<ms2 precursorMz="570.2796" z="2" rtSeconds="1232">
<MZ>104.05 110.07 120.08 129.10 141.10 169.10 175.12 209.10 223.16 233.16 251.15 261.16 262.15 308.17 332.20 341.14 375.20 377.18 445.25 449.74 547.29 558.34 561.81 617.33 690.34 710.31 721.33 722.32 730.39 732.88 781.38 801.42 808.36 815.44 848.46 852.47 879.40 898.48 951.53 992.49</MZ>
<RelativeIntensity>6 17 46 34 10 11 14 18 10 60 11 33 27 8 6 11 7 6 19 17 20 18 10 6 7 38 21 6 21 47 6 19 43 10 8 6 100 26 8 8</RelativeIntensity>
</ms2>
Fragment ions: 175.12 (y1); 262.15 (y2); 377.18 (y3); 547.29 (y5); 721.33 (y6); 808.36 (y7); 879.40 (y8); 992.49 (y9); 261.16 (b2); 332.20 (b3); 233.16 (a2); 120.08 (F immonium)
Top hit: FLASC(pam)GIDSR
Match probability: 0.90
Modified residues: propionamide on C5
Formula: C48H78N14O16S
Precursor mass error: +0.5 ppm
Explained intensity: 48%
Cleavages seen: 8 of 9
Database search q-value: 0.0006
Taxon: Akkermansia muciniphila
Neutral mass: 1138.545 Da
Stretches of unproven order: G6-I7

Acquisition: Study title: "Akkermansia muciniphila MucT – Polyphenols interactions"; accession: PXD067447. This sample is of Akkermansia muciniphila ATCC BAA-835 origin. Sample conditions: strain: MucT (ATCC BAA-835); material: cells; medium: basal medium; treatment: vehicle control; time: 12 h. The digestion used trypsin. The measurements used Orbitrap Exploris 480 as the mass spectrometer and HCD for fragmentation.